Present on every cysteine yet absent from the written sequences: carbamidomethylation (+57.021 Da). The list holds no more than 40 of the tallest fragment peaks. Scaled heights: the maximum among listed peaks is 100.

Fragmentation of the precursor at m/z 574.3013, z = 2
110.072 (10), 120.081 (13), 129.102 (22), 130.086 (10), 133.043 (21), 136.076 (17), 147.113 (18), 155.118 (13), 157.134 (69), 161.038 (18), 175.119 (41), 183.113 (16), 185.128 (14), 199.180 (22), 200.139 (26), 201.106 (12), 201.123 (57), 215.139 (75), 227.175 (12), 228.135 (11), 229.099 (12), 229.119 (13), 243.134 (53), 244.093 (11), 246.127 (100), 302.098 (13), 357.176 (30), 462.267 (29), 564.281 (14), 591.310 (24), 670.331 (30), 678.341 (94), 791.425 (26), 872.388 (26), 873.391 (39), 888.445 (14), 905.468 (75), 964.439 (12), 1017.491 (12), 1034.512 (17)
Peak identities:
* 175.12 = y1 +R
* 462.27 = y4 +SLS
* 591.31 = y5 +E
* 678.34 = y6 +S
* 791.43 = y7 +L
* 905.47 = y8 +N
* 1034.51 = y9 +E
* 243.13 = b2 +LE
* 357.18 = b3 +N
* 888.45 = y8-NH3
* 1017.49 = y9-NH3
* 215.14 = a2
* 183.11 = internal LS-H2O
* 200.14 = internal NL-CO
* 201.12 = internal LS
* 228.14 = internal NL
* 244.09 = internal EN
Top hit: LENLSESLSR
P(correct): 99%
Theoretical neutral mass: 1146.5881 Da
Explained intensity: 53%
Cleavages seen: 7 of 9
Stretches of unproven order: S7-S9

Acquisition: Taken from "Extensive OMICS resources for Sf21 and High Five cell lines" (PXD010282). The study covers Spodoptera frugiperda and Trichoplusia ni. Recorded for this sample: strain: Sf21; material: cells; extract: tryptic peptides, high pH reversed-phase prefractionated; method: MaxQuant Andromeda peak list, HCD FTMS. The proteins had been digested by trypsin. Charge deconvolution was applied to those fragments whose charge was readable.